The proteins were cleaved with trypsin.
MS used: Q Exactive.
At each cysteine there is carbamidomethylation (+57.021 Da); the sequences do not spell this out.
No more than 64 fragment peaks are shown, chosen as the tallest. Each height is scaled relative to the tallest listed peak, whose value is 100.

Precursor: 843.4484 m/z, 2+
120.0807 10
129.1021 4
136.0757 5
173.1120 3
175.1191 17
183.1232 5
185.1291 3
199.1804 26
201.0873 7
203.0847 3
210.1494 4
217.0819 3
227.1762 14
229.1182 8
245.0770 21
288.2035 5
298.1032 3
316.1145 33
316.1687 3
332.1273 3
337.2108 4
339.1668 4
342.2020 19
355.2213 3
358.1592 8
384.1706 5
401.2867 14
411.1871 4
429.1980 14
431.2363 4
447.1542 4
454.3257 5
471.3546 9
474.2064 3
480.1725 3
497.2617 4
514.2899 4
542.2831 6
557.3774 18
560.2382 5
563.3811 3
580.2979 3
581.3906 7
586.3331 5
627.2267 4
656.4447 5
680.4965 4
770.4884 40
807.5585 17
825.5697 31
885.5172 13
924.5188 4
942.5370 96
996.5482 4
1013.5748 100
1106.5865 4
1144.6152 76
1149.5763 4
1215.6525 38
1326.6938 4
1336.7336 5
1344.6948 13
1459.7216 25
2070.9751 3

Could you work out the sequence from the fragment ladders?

The precursor ion (m/z 843.4484, charge 2+) has a neutral mass of 1684.882 Da.

y ions in order from the C-terminus, measured from water plus a proton (19.018):
y1 175.1191: +156.1013 = R
y2 288.2035: +113.0844 = L/I
y3 401.2867: +113.0832 = L/I
y? 557.3774: +156.0907 = a mass that would fit R, or G + V
y? 656.4447: +99.0673 = V
y? 770.4884: +114.0437 = N
y? 885.5172: +115.0288 = D
y? 942.5370: +57.0198 = G
y? 1013.5748: +71.0378 = A
y? 1144.6152: +131.0404 = M
y? 1215.6525: +71.0373 = A
y? 1344.6948: +129.0423 = E
y? 1459.7216: +115.0268 = D
Last y -> MH+ (whole peptide): 226.17 = possibly L/I + L/I

b series | from N-terminus | start H+ (1.007):
b2 227.1762: +226.1689 = possibly L/I + L/I
b3 342.2020: +115.0258 = D
b5 542.2831: +200.0811 = a mass that would fit A + E

From these steps alone: <226.1689>DEAMAGDNV<156.0907>LLR. L stands for leucine or isoleucine, which have the same mass.

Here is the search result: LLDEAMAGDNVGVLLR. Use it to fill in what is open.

The gap of 226.1689 is LL, calculated 226.168.
The gap of 156.0907 is GV, calculated 156.090.
Calculated mass 1684.882 Da; observed 1684.882 Da.

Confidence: 99%
Matched peaks:
y1 175.1191
a2 199.1804
int EA 201.0873
int AM 203.0847
int DE-CO 217.0819
b2 227.1762
int LD 229.1182
int DE 245.0770
y2 288.2035
int DEA-H2O 298.1032
int DEA 316.1145
int EAM 332.1273
b3 342.2020
int LDE 358.1592
y3 401.2867
int LDEA 429.1980
int DEAM 447.1542
a5 514.2899
b5 542.2831
y5 557.3774
y6 656.4447
y7 770.4884
y8 885.5172
y9-H2O 924.5188
y9 942.5370
y10-NH3 996.5482
y10 1013.5748
y11 1144.6152
y12 1215.6525
y13-H2O 1326.6938
y13 1344.6948
y14 1459.7216